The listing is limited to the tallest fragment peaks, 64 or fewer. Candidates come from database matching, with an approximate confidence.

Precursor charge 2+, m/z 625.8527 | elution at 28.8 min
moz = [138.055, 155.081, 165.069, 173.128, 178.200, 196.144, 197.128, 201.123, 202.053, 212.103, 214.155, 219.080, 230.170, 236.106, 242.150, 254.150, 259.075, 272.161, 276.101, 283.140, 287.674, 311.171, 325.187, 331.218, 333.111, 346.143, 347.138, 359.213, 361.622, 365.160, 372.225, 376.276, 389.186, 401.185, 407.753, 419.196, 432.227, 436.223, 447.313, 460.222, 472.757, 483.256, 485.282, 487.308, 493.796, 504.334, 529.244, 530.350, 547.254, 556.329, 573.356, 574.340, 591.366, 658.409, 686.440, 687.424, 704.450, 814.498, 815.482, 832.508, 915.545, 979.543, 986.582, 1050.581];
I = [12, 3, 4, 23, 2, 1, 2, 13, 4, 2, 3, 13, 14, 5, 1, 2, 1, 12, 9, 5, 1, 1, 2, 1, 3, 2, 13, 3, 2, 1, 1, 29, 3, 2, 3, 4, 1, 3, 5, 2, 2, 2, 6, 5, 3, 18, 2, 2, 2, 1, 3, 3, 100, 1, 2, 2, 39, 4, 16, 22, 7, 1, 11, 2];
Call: TVAM[+15.9949]QISQK[+229.1629] - near certain
PTMs: oxidation on M4 and a TMT 6/10/11-plex tag on K9
Formula: C50[13C]4H96N13[15N]O17S
Calculated monoisotopic mass: 1249.6903 Da
Mass error: +0.4 ppm
Matched intensity: 82%
Cleavages seen: 7 of 8
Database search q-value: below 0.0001
From protein: Aldehyde dehydrogenase, cytosolic 1 (Aldh1a7, O35945)
Residues: 491-499
Precursor neutral mass: 1249.691 Da
Residues whose order the peaks leave open: T1-V2
Assigned peaks: y1 = 376.276, y2 = 504.334, y3 = 591.366, y4 = 704.450, y5 = 832.508, y6 = 979.543, y7 = 1050.581, b2 = 201.123, b3 = 272.161, b4 = 419.196, b5 = 547.254, y2-NH3 = 487.308, y3-H2O = 573.356, y3-NH3 = 574.340, y4-H2O = 686.440, y4-NH3 = 687.424, y5-H2O = 814.498, y5-NH3 = 815.482, y5-H2O++ = 407.753, y6-CH4SO = 915.545, y7-CH4SO = 986.582, b3-H2O = 254.150, b4-H2O = 401.185, b5-CH4SO = 483.256, b5-H2O = 529.244, a2 = 173.128, internal QI-CO = 214.155, internal AM[+15.9949] = 219.080, internal QI = 242.150, internal M[+15.9949]Q = 276.101, internal AM[+15.9949]Q = 347.138, internal M[+15.9949]QI = 389.186, internal AM[+15.9949]QI = 460.222, cleaved tag = 230.170

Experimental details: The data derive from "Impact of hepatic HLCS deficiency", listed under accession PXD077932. Source species: Mus musculus. Sample details: run type: fraction series; material: liver; genotype: Hlcs floxed; time: 24 h fasted; tmt mix: eGFP-injected control and iCre-injected Hlcs liver knockout; fraction: 23. Enzymatic digestion was performed using trypsin. MS instrument: Orbitrap Fusion Lumos | fragmentation: HCD.